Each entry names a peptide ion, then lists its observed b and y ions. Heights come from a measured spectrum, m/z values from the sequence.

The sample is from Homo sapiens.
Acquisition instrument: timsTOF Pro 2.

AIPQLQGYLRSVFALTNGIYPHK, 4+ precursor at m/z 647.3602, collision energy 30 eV
381.224 = 54 [y3]
544.288 = 99 [y4]
557.306 = 12 [y10++]
630.840 = 50 [y11++]
657.372 = 32 [y5]
680.375 = 53 [y12++]
714.393 = 65 [y6]
737.414 = 79 [b13++]
828.436 = 35 [y7]
929.484 = 60 [y8]
968.526 = 100 [y17++]
1032.555 = 59 [y18++]
1042.568 = 69 [y9]
1089.097 = 28 [y19++]
1113.605 = 45 [y10]
1473.821 = 18 [b13]

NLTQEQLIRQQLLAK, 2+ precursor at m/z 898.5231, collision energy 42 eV
331.234 = 55 [y3]
572.377 = 8 [y5]
586.283 = 81 [b5]
714.342 = 75 [b6]
827.426 = 57 [b7]
856.536 = 34 [y7]
940.510 = 58 [b8]
969.620 = 43 [y8]
1210.763 = 73 [y10]
1224.670 = 55 [b10]
1339.806 = 48 [y11]
1352.728 = 54 [b11]
1467.864 = 39 [y12]
1578.896 = 100 [b13]

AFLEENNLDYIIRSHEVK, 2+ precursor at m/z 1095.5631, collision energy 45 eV
332.197 = 100 [b3]
375.224 = 41 [y3]
512.283 = 47 [y4]
755.416 = 59 [y6]
931.452 = 12 [b8]
981.584 = 32 [y8]
1046.479 = 28 [b9]
1259.674 = 47 [y10]
1600.844 = 6 [y13]

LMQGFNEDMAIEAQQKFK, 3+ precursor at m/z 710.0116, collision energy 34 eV
373.190 = 54 [b3]
422.276 = 48 [y3]
430.212 = 64 [b4]
496.282 = 48 [y8++]
550.335 = 60 [y4]
597.321 = 51 [y10++]
654.834 = 71 [y11++]
678.393 = 65 [y5]
749.430 = 50 [y6]
776.377 = 74 [y13++]
849.911 = 76 [y14++]
878.422 = 74 [y15++]
878.473 = 42 [y7]
942.451 = 100 [y16++]
991.557 = 49 [y8]
1007.972 = 35 [y17++]
1062.594 = 38 [y9]
1137.470 = 41 [b10]
1698.816 = 15 [y14]

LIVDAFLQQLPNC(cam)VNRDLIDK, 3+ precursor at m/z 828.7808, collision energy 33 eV
227.175 = 35 [b2]
326.244 = 54 [b3]
441.271 = 15 [b4]
512.308 = 48 [b5]
659.376 = 47 [b6]
672.340 = 100 [y11++]
728.882 = 56 [y12++]
759.436 = 18 [y6]
772.460 = 37 [b7]
792.912 = 65 [y13++]
856.941 = 74 [y14++]
900.519 = 21 [b8]
913.483 = 33 [y15++]
987.017 = 42 [y16++]
1022.536 = 57 [y17++]
1028.578 = 13 [b9]
1080.049 = 27 [y18++]
1129.583 = 89 [y19++]
1132.578 = 27 [y9]
1141.662 = 52 [b10]
1186.126 = 12 [y20++]
1343.674 = 47 [y11]
1512.788 = 21 [b13]